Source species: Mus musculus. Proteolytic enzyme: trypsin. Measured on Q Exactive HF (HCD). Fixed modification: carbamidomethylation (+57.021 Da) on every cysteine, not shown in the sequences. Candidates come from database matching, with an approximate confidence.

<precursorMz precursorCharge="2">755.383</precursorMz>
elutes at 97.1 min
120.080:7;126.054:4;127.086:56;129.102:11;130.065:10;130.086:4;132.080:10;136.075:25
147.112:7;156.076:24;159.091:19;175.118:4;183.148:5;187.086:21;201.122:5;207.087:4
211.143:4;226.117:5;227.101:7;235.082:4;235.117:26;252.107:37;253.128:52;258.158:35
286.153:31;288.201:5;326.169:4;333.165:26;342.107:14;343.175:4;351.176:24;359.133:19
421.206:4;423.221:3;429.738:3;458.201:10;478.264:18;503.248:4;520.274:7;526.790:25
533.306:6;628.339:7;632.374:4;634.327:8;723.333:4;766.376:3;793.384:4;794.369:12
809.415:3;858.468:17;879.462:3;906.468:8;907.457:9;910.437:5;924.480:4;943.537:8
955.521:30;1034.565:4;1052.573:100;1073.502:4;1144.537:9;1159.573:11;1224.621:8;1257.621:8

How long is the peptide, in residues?
Residues: 13.

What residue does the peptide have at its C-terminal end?
It is lysine (K).

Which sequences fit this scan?
VWGDPPPEVSWLK
Confidence: firm, 99%
Could also be: none found

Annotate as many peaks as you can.
1052.573 y9, 258.158 a2, 286.153 b2, 955.521 y8, 526.790 y9^2, 159.091 W immonium, 359.133 internal WGD, 478.264 y8^2, 858.468 y7, 129.102 y1-H2O, 458.201 b4, 1224.621 y11, 520.274 internal PPPEV, 147.112 y1, 533.306 y4, 632.374 y5, 130.086 y1-NH3, 343.175 b3, 1034.565 y9-H2O, 326.169 internal PEV, 421.206 internal PPPE, 429.738 y7^2, 423.221 internal PPEV

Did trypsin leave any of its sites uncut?
No site was missed.